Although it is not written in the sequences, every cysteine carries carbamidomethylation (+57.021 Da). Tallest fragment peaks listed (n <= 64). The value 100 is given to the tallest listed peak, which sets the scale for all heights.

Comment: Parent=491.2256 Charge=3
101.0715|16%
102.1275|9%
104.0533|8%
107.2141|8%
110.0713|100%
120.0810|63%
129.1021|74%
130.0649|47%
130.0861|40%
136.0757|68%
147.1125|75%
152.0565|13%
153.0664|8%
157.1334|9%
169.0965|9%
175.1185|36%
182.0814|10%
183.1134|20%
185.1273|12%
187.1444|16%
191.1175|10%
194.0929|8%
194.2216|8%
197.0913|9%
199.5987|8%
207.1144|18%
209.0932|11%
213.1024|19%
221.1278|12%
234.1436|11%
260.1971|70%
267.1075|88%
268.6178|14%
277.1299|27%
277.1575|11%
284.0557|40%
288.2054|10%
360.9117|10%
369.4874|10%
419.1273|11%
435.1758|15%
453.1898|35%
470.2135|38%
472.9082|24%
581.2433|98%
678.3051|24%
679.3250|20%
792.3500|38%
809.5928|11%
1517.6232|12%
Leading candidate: HEWQVNGMDDIK
Certainty: 99%
Modifications: none
Molecular formula: C63H94N18O21S
Organism: Danio rerio
Neutral mass: 1470.655 Da
Interpreted peaks: 101.0715 [Imm-Q]; 104.0533 [Imm-M]; 110.0713 [Imm-H]; 129.1021 [y1-H2O]; 130.0861 [y1-NH3]; 147.1125 [y1]; 260.1971 [y2]; 267.1075 [b2]; 435.1758 [b3-H2O]; 453.1898 [b3]; 581.2433 [b4]; 678.3051 [y6]; 792.3500 [y7]

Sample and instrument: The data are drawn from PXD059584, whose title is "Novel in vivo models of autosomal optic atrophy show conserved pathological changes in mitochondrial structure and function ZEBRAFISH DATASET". The sample is from Danio rerio. The sample: material: larval heads. Protein cleavage by trypsin. Tandem mass spectra were obtained on Q Exactive. Processing: isotope clusters collapsed and converted to charge 1; other peaks left as measured.